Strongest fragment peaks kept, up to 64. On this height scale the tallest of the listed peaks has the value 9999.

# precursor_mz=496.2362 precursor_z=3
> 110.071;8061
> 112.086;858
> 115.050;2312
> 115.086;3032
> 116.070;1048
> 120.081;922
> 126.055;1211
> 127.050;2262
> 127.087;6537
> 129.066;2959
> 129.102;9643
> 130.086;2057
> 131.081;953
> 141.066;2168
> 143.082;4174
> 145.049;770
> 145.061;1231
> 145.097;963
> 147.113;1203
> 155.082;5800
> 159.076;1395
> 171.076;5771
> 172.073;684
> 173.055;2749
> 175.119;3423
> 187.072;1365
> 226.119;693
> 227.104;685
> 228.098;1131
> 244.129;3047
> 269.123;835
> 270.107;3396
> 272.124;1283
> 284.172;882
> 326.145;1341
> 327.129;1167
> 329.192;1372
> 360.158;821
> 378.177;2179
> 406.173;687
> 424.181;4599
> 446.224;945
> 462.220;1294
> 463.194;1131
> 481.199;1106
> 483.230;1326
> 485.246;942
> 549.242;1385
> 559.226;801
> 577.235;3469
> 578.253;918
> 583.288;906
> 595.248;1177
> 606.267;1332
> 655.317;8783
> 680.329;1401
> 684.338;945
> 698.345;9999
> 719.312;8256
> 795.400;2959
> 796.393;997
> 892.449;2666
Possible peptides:
  GGGPGPGDPPPSETHK: 99%
Molecular formula: C63H95N19O23
Theoretical neutral mass: 1485.6848 Da
Error: +1.3 ppm
Share of listed intensity explained: 39%
Bonds covered: 9 of 15
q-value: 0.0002
Protein: Ras-related protein R-Ras (RRAS, P10301)
Residues: 16-31
Species: Homo sapiens
Assignments: {"y1": 147.11, "y2": 284.17, "y6": 698.35, "y7": 795.40, "y8": 892.45, "b2": 115.05, "b3": 172.07, "b4": 269.12, "b5": 326.15, "b8": 595.25, "y1-H2O": 129.10, "y1-NH3": 130.09, "y5-H2O": 583.29, "y6-H2O": 680.33, "b8-H2O": 577.24, "int PGD": 270.11, "int GPGD": 327.13, "int PGPGD": 424.18, "imm H": 110.07}

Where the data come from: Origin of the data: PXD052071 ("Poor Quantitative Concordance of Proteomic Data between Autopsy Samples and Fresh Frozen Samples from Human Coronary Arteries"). The sample was taken from Homo sapiens. Conditions of this sample: material: left anterior descending coronary artery, distal segment. Protease: trypsin. Note that the data were acquired on Q Exactive HF with HCD fragmentation.